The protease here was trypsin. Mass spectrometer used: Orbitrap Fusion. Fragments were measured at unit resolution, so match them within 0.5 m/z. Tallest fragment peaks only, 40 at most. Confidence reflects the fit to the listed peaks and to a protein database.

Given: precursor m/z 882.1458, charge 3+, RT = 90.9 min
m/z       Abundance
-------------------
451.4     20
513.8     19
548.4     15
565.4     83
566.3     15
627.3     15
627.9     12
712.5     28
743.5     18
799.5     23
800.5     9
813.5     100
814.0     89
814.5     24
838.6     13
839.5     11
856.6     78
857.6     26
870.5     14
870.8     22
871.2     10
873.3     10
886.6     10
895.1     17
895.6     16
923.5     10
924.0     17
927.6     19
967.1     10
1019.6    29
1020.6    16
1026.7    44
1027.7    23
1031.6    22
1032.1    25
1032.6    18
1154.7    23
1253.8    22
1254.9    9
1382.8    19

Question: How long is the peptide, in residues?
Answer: The peptide is 19 residues long.

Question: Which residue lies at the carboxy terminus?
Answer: Lysine (K).

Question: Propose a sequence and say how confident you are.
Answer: (tmtpro)-QGGPVIAVQVENEYGSFNK(tmtpro)
Match confidence: firm

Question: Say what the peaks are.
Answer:
y_1: 451.4
y_2-NH3: 548.4
y_2: 565.4
y_2 isotope: 566.3
b_4-NH3 or b_10(2+): 627.3
y_3: 712.5
b_5: 743.5
y_4: 799.5
y_4 isotope: 800.5
b_13(2+): 813.5
b_6-H2O or y_5-H2O: 838.6
y_5 or b_6: 856.6
y_13(2+) or b_14(2+): 895.1
b_15(2+): 923.5
b_7: 927.6
b_16(2+): 967.1
y_6: 1019.6
y_6 isotope: 1020.6
b_8: 1026.7
b_8 isotope: 1027.7
b_17-H2O(2+): 1031.6
b_9: 1154.7
b_10: 1253.8
b_10 isotope: 1254.9
b_11: 1382.8

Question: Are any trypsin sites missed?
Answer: Zero missed sites.

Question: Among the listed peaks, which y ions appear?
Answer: y1, y2, y3, y4 and y6.

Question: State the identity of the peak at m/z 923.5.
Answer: m/z 923.5 is identified as b_15(2+), representing the first 15 residues (QGGPVIAVQVENEYG), charge 2+.